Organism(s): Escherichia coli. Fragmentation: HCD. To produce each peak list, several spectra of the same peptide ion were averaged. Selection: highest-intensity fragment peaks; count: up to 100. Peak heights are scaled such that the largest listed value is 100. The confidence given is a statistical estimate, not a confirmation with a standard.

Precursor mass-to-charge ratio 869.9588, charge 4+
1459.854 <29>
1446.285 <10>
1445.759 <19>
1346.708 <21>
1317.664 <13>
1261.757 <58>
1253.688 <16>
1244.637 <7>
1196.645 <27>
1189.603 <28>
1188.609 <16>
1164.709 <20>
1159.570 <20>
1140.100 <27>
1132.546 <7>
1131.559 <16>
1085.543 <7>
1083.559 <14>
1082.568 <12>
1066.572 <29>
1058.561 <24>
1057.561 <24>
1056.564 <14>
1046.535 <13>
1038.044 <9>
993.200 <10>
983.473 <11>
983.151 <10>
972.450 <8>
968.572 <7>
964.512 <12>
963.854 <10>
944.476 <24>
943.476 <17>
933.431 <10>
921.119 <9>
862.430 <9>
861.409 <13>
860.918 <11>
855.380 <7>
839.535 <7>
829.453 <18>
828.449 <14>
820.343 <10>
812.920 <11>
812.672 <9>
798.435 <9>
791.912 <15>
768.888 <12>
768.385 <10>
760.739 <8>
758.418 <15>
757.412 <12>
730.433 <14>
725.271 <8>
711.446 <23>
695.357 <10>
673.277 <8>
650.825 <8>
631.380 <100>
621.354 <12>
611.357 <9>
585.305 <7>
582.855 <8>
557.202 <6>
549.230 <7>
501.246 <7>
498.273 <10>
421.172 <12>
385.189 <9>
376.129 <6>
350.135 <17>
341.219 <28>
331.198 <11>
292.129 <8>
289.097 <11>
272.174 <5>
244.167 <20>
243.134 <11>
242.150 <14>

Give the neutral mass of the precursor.
By the relation M = (m/z − 1.00728) × 4, M is 3475.806 Da.

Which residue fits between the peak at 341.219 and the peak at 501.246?
Here the gap is 160.027, a match for cysteine (C) with carbamidomethylation with its residue mass of 160.031.

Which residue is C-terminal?
K, lysine.

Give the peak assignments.
| m/z | ion |
|---|---|
| 244.167 | y2+ |
| 331.198 | y3+ |
| 711.446 | y7+ |
| 839.535 | y8+ |
| 968.572 | y9+ |
| 1164.709 | y11+ |
| 582.855 | y11++ |
| 1261.757 | y12+ |
| 631.380 | y12++ |
| 1459.854 | y14+ |
| 730.433 | y14++ |
| 1038.044 | y19++ |
| 1066.572 | y20++ |
| 1140.100 | y21++ |
| 1196.645 | y22++ |
| 963.854 | y26+++ |
| 341.219 | b3+ |
| 501.246 | b4+ |
| 972.450 | b8+ |
| 1085.543 | b9+ |
| 1057.561 | y20-H2O++ |
| 768.385 | b7-H2O+ |
| 944.476 | a8+ |
| 242.150 | LQ internal |
| 289.097 | QC(+57.02) internal |
| 376.129 | QC(+57.02)S internal |
| 385.189 | PTW internal |
| 498.273 | PTWI internal |
| 611.357 | PTWIL internal |
| 758.418 | PTWILF internal |

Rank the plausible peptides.
VLQC(+57.02)SPTWILFGDEDKQPTPPVEKPVALSPK
Confidence: 99%